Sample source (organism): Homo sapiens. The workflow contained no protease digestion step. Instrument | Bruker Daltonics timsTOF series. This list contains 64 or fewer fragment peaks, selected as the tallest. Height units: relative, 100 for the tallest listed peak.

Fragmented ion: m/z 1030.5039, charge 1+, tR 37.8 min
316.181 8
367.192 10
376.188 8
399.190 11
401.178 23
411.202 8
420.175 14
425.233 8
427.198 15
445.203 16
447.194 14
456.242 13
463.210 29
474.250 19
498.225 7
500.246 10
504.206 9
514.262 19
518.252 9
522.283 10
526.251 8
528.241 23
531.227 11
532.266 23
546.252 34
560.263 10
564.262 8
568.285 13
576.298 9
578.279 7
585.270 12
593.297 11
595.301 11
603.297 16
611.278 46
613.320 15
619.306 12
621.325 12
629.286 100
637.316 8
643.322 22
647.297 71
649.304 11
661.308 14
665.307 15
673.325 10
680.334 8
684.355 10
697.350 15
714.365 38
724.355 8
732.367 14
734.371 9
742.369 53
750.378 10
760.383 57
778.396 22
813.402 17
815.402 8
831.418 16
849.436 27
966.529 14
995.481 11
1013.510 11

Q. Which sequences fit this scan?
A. EVFSTTLAY
Match confidence: 0.99

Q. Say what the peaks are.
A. internal TTL (316.181), b3 (376.188), b4-H2O (445.203), b4 (463.210), b5-H2O (546.252), b5 (564.262), y5 (568.285), y6-H2O (637.316), b6-H2O (647.297), b6 (665.307), b7-H2O (760.383), b7 (778.396), b8-H2O (831.418), b8 (849.436), p-NH3 (1013.510)

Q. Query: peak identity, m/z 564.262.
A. m/z 564.262: b5, the first 5 residues (EVFST), charge 1+.

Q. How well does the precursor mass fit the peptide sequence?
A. The m/z calculates to 1030.5092, so the error is -5.1 ppm.